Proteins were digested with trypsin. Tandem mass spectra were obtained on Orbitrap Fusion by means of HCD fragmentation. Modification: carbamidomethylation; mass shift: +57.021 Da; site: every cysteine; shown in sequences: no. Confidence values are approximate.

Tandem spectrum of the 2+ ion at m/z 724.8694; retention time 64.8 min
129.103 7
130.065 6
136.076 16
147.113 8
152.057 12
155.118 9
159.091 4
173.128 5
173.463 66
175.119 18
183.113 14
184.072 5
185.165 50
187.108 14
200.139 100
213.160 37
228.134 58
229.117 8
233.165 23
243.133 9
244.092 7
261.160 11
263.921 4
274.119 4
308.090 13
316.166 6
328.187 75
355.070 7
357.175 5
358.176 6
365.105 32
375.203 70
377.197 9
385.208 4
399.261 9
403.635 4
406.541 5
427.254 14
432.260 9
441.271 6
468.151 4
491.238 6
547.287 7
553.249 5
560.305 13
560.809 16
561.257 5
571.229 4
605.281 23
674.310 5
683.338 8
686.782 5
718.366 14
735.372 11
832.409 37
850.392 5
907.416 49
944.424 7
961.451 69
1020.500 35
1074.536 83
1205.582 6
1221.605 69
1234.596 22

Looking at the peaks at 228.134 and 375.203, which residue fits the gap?
The gap comes to 147.069. The residue that fits is phenylalanine (F), residue mass 147.068.

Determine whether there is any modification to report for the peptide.
No, nothing to report.

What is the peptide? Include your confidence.
1. NLFLENLNNAMR | 99%

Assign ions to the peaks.
175.119: y1, 200.139: a2, 228.134: b2, 233.165: internal LF-CO, 243.133: internal LE, 244.092: internal EN, 261.160: internal LF, 357.175: internal LEN, 358.176: b3-NH3, 375.203: b3, 377.197: y3, 491.238: y4, 605.281: y5, 718.366: y6, 832.409: y7, 944.424: y8-NH3, 961.451: y8, 1074.536: y9, 1221.605: y10